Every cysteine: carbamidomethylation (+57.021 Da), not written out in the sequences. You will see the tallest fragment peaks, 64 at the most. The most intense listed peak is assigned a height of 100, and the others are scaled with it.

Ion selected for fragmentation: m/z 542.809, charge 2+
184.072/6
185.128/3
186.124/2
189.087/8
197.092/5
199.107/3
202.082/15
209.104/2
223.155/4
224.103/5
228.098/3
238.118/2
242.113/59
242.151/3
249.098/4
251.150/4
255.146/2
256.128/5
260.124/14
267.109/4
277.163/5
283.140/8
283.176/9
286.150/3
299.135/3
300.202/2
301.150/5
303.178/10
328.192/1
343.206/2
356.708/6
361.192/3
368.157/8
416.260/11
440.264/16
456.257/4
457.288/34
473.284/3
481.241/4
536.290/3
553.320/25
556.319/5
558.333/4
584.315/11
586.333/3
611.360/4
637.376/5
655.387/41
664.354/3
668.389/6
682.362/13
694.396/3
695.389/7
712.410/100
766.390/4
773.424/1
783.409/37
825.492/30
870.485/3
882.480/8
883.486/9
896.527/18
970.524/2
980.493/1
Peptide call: STALGPTPGKR, 0.99
PTMs: none | Chemical formula: C46H81N15O15 | Theoretical neutral mass: 1083.6037 Da | Species: Leishmania mexicana | Observed mass: 1083.603 Da | Order not shown by the fragments: S1-T2, P8-R11
Fragment matches: 185.128 [internal AL], 186.124 [internal GK], 189.087 [b2+], 199.107 [internal PT], 238.118 [internal GPT-H2O], 242.113 [b3-H2O+], 242.151 [internal ALG], 256.128 [internal GPT], 260.124 [b3+], 283.176 [internal PGK], 328.192 [y6++], 343.206 [y3-NH3+], 356.708 [y7++], 440.264 [y4-NH3+], 457.288 [y4+], 558.333 [y5+], 637.376 [y6-H2O+], 655.387 [y6+], 694.396 [y7-H2O+], 695.389 [y7-NH3+], 712.410 [y7+], 825.492 [y8+], 896.527 [y9+]
Likely interfering peptide: NSVTEHIQR [z=2] - 202.082 [b2+], 301.150 [b3+], 303.178 [y2+], 416.260 [y3+], 553.320 [y4+], 682.362 [y5+], 783.409 [y6+], 882.480 [y7+]

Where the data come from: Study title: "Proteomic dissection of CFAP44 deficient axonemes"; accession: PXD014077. Species sampled: Leishmania mexicana MHOM/GT/2001/U1103. Promastigotes extracted with 1% octylglucoside, then 1M NaCl; flagellar skeletons purified by sucrose gradient centrifugation; FASP tryptic digestion; LC-MS/MS on Q Exactive; label-free quantitation (SINQ). The protease here was trypsin. Mass spectrometer: Q Exactive. Fragmentation method: HCD.